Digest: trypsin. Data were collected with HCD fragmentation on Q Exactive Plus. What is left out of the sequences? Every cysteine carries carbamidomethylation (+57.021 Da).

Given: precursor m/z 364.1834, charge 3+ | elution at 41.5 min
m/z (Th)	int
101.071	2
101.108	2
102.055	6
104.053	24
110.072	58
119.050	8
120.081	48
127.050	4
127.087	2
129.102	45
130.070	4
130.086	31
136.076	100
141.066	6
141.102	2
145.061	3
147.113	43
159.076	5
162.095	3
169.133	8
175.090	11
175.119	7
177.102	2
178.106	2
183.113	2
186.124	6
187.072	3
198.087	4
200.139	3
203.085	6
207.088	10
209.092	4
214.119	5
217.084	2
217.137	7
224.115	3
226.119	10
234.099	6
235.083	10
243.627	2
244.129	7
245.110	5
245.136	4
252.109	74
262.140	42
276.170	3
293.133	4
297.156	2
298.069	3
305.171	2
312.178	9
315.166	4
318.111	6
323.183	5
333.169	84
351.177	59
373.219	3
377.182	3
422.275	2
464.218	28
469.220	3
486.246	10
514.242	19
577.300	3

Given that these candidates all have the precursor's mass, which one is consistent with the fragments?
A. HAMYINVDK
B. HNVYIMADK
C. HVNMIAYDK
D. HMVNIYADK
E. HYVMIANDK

Candidate B, HNVYIMADK.

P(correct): 0.99
Annotated peaks:
imm(K): 101.108
imm(M): 104.053
imm(H): 110.072
y1-H2O: 129.102
y1-NH3: 130.086
imm(Y): 136.076
y1: 147.113
internal AD-CO: 159.076
internal MA-CO: 175.090
internal NV-CO: 186.124
internal AD: 187.072
internal MA: 203.085
internal NV: 214.119
a2: 224.115
b2-H2O: 234.099
b2-NH3: 235.083
y2-H2O: 244.129
y2-NH3: 245.110
b2: 252.109
y2: 262.140
y3-H2O: 315.166
internal MAD: 318.111
a3: 323.183
b3-H2O: 333.169
b3: 351.177
internal NVY: 377.182
y4: 464.218
a4: 486.246
b4: 514.242
y5: 577.300